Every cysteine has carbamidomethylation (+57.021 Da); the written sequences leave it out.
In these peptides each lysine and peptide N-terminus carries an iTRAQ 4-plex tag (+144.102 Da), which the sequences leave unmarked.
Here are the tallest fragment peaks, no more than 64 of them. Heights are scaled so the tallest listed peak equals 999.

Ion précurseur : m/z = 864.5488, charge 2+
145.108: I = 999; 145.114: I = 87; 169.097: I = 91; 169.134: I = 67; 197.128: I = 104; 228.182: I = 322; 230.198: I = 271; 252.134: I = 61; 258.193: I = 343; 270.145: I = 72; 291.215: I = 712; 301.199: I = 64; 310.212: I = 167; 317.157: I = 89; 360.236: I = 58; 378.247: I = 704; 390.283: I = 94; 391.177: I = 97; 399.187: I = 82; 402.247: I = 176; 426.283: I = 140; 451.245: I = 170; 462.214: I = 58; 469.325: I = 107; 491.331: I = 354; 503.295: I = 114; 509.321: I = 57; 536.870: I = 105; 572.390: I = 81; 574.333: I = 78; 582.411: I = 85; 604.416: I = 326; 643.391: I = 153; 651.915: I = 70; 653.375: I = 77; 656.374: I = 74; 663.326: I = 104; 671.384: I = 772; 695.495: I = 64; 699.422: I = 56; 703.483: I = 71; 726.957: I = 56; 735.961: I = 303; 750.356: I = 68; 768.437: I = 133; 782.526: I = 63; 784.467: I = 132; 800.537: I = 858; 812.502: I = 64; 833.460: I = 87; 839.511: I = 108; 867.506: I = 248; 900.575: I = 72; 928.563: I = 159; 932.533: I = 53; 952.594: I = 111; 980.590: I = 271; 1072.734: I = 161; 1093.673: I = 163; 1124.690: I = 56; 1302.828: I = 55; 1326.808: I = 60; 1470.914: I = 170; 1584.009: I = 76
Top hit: LPATEKPVLLSK - 99%
Precursor error: -5.3 ppm | Matched intensity: 74% | Bond coverage: 9 of 11 | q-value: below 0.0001 | From protein: Hypoxia up-regulated protein 1 (Hyou1, Q9JKR6) | Position in protein: 878-889 | Protein's organism: Mus musculus | Neutral mass: 1727.083 Da
Fragment assignments: 145.108 whole tag; 169.097 internal-PA; 169.134 internal-PV-CO; 197.128 internal-PV; 230.198 a_1; 252.134 internal-PAT-H2O; 258.193 b_1; 270.145 internal-PAT; 291.215 y_1; 310.212 internal-PVL; 360.236 y_2-H2O; 378.247 y_2; 399.187 internal-PATE; 402.247 internal-EK; 426.283 b_3; 469.325 internal-KPV; 491.331 y_3; 503.295 internal-TEK; 509.321 b_4-H2O; 536.870 y_7 2+; 574.333 internal-ATEK; 582.411 internal-KPVL; 604.416 y_4; 651.915 y_9 2+; 656.374 b_5; 671.384 internal-PATEK; 703.483 y_5; 726.957 y_11-H2O 2+; 735.961 y_11 2+; 768.437 internal-PATEKP; 782.526 y_6-H2O; 800.537 y_6; 900.575 a_6; 928.563 b_6; 1072.734 y_7; 1124.690 b_8; 1302.828 y_9; 1470.914 y_11

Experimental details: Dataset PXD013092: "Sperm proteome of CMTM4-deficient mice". Species: Mus musculus. The protein sample was treated with trypsin for digestion. Mass spectrometer used: Q Exactive.